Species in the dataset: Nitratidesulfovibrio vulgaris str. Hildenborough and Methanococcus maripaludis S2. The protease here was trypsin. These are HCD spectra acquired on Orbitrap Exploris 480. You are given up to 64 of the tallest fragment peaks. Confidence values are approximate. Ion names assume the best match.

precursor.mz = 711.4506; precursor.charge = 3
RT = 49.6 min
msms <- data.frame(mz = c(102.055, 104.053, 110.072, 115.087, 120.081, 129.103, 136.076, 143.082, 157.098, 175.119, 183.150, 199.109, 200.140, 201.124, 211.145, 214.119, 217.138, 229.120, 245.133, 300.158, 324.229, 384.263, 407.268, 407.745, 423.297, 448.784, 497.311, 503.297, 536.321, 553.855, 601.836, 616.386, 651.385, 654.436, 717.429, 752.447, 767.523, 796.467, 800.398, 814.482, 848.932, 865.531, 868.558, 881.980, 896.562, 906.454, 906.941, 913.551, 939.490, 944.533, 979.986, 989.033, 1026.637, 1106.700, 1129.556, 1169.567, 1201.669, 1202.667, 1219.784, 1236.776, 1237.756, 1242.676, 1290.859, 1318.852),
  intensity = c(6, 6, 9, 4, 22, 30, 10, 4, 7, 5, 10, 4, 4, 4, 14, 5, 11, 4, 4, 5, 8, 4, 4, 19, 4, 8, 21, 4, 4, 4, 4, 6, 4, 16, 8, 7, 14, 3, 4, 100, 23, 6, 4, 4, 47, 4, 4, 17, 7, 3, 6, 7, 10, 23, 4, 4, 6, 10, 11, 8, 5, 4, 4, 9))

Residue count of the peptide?
Number of residues: 19.

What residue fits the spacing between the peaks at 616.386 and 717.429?
Spacing 101.043 -> threonine (T), residue mass 101.048.

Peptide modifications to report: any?
No, none to report.

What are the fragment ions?
175.119  y1
503.297  y4
616.386  y5
717.429  y6
814.482  y7
407.745  y7^2
913.551  y8
1026.637  y9
1236.776  y11
654.436  b6
767.523  b7
384.263  b7^2
896.562  b8
448.784  b8^2
497.311  b9^2
1106.700  b10
553.855  b10^2
1219.784  b11
1318.852  b12
796.467  y7-18
1290.859  a12
183.150  int(PL-28)
199.109  int(PT)
201.124  int(LS)
211.145  int(PL)
324.229  int(PLL)
423.297  int(PLLV)
102.055  immonium E

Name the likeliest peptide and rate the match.
RAILSLIEPLLVPTLTLNR
P(correct): 99%

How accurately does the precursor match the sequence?
We calculate m/z 711.4437, so the error is +9.7 ppm.

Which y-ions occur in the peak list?
y1, y4, y5, y6, y7, y8, y9 and y11.

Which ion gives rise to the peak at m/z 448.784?
m/z 448.784 is b8^2: the first 8 residues (RAILSLIE), charge 2+.

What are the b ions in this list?
b6, b7, b8, b9, b10, b11 and b12.